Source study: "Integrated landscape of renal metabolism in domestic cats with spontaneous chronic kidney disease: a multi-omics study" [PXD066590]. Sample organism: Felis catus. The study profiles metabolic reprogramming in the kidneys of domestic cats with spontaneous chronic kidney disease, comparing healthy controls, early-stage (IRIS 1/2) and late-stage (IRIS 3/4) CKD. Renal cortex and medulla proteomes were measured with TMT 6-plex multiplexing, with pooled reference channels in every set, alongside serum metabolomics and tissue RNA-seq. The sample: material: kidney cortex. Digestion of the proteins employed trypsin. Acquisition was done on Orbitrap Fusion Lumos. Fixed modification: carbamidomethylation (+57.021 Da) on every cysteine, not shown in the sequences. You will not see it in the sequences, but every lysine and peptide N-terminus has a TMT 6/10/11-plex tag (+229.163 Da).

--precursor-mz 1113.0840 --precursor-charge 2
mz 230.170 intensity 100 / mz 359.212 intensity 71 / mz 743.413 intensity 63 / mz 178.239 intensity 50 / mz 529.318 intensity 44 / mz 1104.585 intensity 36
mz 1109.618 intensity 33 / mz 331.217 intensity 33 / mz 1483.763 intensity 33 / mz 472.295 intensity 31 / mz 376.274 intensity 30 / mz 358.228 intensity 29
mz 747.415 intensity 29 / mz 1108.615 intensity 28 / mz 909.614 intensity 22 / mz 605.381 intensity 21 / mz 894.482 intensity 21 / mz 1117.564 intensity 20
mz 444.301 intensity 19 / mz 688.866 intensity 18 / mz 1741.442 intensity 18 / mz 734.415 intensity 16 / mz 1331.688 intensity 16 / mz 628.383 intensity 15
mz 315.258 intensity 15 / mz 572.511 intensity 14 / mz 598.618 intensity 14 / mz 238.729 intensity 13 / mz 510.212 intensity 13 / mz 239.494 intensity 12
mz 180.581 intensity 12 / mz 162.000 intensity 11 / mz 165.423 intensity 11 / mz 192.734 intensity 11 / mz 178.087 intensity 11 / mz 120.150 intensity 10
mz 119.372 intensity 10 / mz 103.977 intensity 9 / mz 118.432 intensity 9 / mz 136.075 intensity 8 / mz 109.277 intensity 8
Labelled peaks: 747.415 (y7), 894.482 (y8), 1108.615 (y10), 359.212 (b1), 472.295 (b2), 529.318 (b3), 628.383 (b4), 743.413 (b5), 1117.564 (b9), 1331.688 (b11), 331.217 (a1), 444.301 (a2), 230.170 (whole tag), 1109.618 (y10 iso1)
First choice: EIGVDSATDTLFPAGTFVR
Estimated probability: 0.90
Competing matches: n/a
Modified residues: only the fixed ones
Molecular formula: C97[13C]4H158N23[15N]O32
Theoretical neutral mass: 2224.1579 Da
Mass error: -2.0 ppm
Explained intensity: 53%
Backbone bonds with an ion: 8 of 18
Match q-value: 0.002
Protein: Retinoic acid receptor responder protein 2 (RARRES2, A0ABI8A8Y7)
Position in protein: 258-276
Species: Felis catus
Order taken from the database: S6-D9, T10-L11, P13-R19